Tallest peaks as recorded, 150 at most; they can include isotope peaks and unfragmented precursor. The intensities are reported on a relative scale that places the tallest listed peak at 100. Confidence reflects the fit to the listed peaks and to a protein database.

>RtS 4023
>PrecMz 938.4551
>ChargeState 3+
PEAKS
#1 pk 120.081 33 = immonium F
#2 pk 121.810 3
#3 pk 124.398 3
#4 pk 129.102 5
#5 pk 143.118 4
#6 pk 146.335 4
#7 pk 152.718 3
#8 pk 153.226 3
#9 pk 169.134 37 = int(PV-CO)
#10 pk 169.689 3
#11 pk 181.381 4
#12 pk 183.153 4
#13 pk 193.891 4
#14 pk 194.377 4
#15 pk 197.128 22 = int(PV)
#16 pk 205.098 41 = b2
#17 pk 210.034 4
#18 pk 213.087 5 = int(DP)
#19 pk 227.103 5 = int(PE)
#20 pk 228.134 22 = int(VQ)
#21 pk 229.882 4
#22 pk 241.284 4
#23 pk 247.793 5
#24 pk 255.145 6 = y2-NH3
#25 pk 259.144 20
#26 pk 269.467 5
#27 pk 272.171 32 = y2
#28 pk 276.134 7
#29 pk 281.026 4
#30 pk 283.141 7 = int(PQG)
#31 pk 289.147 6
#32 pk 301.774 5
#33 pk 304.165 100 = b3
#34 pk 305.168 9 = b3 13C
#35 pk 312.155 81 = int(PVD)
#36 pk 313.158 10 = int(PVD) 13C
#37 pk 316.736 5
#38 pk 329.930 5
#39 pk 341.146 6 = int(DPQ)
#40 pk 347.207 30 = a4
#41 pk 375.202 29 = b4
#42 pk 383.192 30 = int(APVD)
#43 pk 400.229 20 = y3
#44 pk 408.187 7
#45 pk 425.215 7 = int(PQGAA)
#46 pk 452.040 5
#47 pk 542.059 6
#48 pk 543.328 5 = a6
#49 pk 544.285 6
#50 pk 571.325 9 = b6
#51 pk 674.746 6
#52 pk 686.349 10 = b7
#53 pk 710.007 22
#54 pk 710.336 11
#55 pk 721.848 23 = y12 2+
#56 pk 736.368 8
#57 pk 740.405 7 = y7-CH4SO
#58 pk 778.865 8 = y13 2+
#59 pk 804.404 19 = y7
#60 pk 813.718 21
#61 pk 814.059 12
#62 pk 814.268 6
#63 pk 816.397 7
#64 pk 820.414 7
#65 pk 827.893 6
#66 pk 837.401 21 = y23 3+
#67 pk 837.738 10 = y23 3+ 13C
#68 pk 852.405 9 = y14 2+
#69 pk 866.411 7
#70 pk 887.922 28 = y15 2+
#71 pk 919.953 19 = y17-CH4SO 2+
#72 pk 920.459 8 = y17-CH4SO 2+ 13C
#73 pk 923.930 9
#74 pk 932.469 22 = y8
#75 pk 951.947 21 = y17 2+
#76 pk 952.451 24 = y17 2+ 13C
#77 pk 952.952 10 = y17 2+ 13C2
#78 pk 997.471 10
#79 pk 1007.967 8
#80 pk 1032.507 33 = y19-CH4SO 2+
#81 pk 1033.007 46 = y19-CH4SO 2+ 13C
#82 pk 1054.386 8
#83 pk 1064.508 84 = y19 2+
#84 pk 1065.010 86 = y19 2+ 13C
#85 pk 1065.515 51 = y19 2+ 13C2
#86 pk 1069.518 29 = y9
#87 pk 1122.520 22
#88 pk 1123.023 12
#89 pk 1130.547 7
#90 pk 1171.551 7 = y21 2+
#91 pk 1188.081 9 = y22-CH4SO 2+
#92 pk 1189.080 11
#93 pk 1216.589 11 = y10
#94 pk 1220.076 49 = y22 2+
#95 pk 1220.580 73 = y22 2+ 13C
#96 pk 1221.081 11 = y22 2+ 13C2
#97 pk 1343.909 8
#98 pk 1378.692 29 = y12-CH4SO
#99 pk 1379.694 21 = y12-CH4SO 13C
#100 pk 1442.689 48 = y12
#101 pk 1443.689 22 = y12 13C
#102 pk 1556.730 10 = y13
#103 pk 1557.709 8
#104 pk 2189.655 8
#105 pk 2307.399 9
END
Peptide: FGVAPVDPQGAAFNPEFHQAM[Oxidation]SVQPR
Assignment confidence: very high
Lower-ranked matches: -
Modifications: oxidation on M21 | Monoisotopic mass: 2812.3391 Da | Precursor mass error: +1.5 ppm | Bonds covered: 17 of 25 | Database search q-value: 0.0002 | From protein: Protein GrpE (grpE, A0A2K8UH96) | Protein positions: 131-156 | Neutral mass: 2812.343 Da

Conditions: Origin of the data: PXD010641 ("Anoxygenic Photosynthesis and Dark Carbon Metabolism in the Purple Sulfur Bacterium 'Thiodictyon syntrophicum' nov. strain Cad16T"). Species of origin: Candidatus Thiodictyon syntrophicum str. Cad16. Purple sulfur bacterium str. Cad16T cultures were incubated in dialysis bags in the Lake Cadagno chemocline for three months. Samples were taken during day (light) and night (dark) to compare the proteome by label-free quantitative proteomics. The sample: strain: Cad16T; genome: GCA_002813775.1; material: cells from in situ dialysis bag culture; medium: autotrophic Pfennig's medium II; setting: Lake Cadagno chemocline, in situ. The proteins underwent trypsin digestion. How were the spectra acquired? On Q Exactive, using HCD.